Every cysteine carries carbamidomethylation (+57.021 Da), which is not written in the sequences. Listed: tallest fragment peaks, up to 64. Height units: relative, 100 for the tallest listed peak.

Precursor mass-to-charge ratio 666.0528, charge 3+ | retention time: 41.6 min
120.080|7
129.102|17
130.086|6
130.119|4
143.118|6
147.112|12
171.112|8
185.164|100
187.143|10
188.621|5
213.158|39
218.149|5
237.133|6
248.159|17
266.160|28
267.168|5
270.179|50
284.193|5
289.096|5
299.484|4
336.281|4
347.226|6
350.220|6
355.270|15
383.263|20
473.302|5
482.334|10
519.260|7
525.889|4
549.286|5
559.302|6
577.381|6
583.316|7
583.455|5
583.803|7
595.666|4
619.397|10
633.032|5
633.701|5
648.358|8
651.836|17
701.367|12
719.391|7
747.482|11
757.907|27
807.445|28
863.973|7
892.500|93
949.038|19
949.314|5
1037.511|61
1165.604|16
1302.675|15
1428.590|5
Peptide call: VLGLVLVHKPYEVSDVTK 99%
Modified residues: none
Molecular formula: C93H154N22O26
Calculated mass: 1995.1405 Da
Precursor error: -1.9 ppm
Matched intensity: 82%
Bonds covered: 14 of 17
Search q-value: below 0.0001
Protein: AD domain-containing protein (CELE_M142.5, A0A486WUL5)
Residues: 148-165
Organism: Caenorhabditis elegans
Neutral mass: 1995.137 Da
Interpreted peaks: 129.102 y1-H2O, 130.086 y1-NH3, 143.118 internal-LG-CO, 147.112 y1, 171.112 internal-LG, 185.164 a2, 213.158 b2, 237.133 internal-VH, 248.159 y2, 266.160 internal-HK, 270.179 b3, 284.193 internal-LGL, 347.226 y3, 350.220 internal-LVH, 355.270 a4, 383.263 b4, 482.334 b5, 519.260 y9 2+, 549.286 y5, 633.032 y17 3+, 648.358 y6, 651.836 y11 2+, 701.367 y12 2+, 757.907 y13 2+, 807.445 y14 2+, 892.500 y16 2+, 949.038 y17 2+, 1037.511 y9, 1165.604 y10, 1302.675 y11

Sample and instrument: The analysed material came from Caenorhabditis elegans. The sample: material: embryos; treatment: heat stress (26 °C); extract: GFP-Trap immunoprecipitation. The protease here was trypsin. These are HCD spectra acquired on Orbitrap Exploris 480.